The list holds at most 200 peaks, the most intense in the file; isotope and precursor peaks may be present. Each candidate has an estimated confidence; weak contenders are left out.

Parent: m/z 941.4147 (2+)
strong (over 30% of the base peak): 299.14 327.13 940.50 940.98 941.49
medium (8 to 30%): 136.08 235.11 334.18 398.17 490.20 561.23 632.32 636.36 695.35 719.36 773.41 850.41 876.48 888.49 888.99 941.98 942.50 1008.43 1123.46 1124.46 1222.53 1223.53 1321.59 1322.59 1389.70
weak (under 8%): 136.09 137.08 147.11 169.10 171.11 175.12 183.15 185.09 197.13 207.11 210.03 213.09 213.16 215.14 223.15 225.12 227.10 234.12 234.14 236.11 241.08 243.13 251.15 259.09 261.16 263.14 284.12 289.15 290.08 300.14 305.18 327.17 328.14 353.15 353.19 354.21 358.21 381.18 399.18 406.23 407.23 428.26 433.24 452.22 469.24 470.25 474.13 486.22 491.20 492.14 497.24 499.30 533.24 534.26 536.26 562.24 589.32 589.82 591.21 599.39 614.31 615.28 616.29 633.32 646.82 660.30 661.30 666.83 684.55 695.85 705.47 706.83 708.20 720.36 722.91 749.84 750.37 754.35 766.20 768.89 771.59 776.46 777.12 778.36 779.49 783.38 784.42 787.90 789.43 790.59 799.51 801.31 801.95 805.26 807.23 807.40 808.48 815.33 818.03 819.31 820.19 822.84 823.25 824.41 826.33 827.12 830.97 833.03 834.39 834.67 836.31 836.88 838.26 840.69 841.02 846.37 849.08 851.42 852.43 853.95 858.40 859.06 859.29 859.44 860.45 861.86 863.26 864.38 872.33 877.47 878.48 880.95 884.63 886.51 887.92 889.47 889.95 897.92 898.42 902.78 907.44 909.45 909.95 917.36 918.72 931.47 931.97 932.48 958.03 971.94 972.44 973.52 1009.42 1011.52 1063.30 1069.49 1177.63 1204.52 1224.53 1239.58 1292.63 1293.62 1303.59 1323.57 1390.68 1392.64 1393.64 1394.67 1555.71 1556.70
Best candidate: YYYAVVDC[Propionamide]DSPETASK
ID confidence: 90%
PTMs: propionamide on C8
Chemical formula: C83H120N18O30S
Precursor mass error: +0.5 ppm
Share of listed intensity explained: 38%
Backbone bonds with an ion: 13 of 15
Neutral mass: 1880.815 Da
Stretches of unproven order: P11-E12
Fragment ions:
- 299.14: a2
- 327.13: b2
- 1222.53: y11
- 136.08: imm(Y)
- 632.32: y6
- 1123.46: y10
- 490.20: b3
- 1223.53: y11+i
- 719.36: y7
- 561.23: b4
- 1008.43: y9
- 398.17: int YYA
- 1124.46: y10+i
- 235.11: int YA
- 1321.59: y12
- 334.18: int YAV
- 1322.59: y12+i
- 1392.64: y13
- 328.14: b2+i
- 834.39: y8
- 633.32: y6+i
- 497.24: int YYAV
- 1393.64: y13+i
- 406.23: y4
- 660.30: b5
- 720.36: y7+i
- 1224.53: y11+2i
- 491.20: b3+i
- 300.14: a2+i
- 1555.71: y14
- 234.14: y2
- 305.18: y3
- 486.22: int PETAS
- 207.11: int YA-28
- 533.24: a4
- 1204.52: y11-18
- 1556.70: y14+i
- 562.24: b4+i
- 1303.59: y12-18
- 661.30: b5+i
- 147.11: y1
- 492.14: int DC[Propionamide]DS
- 227.10: int PE
- 614.31: y6-18
- 171.11: int AV
- 137.08: imm(Y)+i
- 407.23: y4+i
- 433.24: int YAVV
- 290.08: int DC[Propionamide]
- 236.11: int YA+i
- 185.09: int SP

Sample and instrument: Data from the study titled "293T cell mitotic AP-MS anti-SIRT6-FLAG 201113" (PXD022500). The sample was taken from Homo sapiens. Experimental condition: strain: HEK293T; material: cells; treatment: paclitaxel (mitotic arrest); time: mitosis; medium: DMEM with 10% fetal bovine serum; extract: anti-FLAG immunoprecipitation, in-gel digest. The protease here was trypsin. Spectra were recorded on Q Exactive HF using HCD fragmentation.